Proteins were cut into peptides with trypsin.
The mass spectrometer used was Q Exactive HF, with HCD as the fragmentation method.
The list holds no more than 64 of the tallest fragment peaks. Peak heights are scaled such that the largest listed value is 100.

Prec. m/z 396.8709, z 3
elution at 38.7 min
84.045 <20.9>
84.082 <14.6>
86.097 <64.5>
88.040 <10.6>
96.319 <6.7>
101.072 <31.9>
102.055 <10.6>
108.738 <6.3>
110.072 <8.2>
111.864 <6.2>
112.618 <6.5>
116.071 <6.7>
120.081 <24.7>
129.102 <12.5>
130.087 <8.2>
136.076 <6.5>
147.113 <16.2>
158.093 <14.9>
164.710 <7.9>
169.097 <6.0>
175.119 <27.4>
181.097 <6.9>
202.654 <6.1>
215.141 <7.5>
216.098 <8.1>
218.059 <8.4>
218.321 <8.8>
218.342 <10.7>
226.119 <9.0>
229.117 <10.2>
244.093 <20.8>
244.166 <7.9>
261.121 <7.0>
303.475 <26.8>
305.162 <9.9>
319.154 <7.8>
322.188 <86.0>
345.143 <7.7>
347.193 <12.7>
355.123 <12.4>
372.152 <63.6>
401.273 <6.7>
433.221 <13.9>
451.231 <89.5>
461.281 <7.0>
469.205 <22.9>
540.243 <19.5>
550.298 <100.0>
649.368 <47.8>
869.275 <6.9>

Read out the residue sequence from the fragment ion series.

Charge 3+ and m/z 396.8709 put the neutral mass of the precursor at 1187.591 Da.

y series, read from the C-terminus, beginning at water plus a proton (19.018):
y1 175.119: +156.101 = R
y2 322.188: +147.069 = F
y3 451.231: +129.043 = E
y4 550.298: +99.067 = V
y5 649.368: +99.070 = V
Difference between MH+ and the last y ion: 539.23 = unidentified residues

From a start of one proton (1.007), the b ions read from the N-terminal end:
b2 244.093: +243.086 = perhaps D + Q, or E + N, or G + W (order unknown)
b3 372.152: +128.059 = Q
b4 469.205: +97.053 = P
b5 540.243: +71.038 = A

So far the sequence reads [243.086]QPAVVEFR, with masses in place of the unread parts.

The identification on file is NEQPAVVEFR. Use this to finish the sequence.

243.086 Da is NE, whose residues add up to 243.086.
Its calculated mass is 1187.593 Da, and the precursor gives 1187.591.

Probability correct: 0.99
Identified fragments: y1 +R (175.119) | y2 +F (322.188) | y3 +E (451.231) | y3^2+ (226.119) | y4 +V (550.298) | y5 +V (649.368) | b2 +NE (244.093) | b3 +Q (372.152) | b4 +P (469.205) | b5 +A (540.243) | y1-NH3 (158.093) | y2-NH3 (305.162) | y3-H2O (433.221) | b3-NH3 (355.123) | a2 (216.098) | PA internal (169.097) | VE internal (229.117) | immonium E-H2O (84.045) | immonium Q (101.072) | immonium E (102.055) | immonium F (120.081)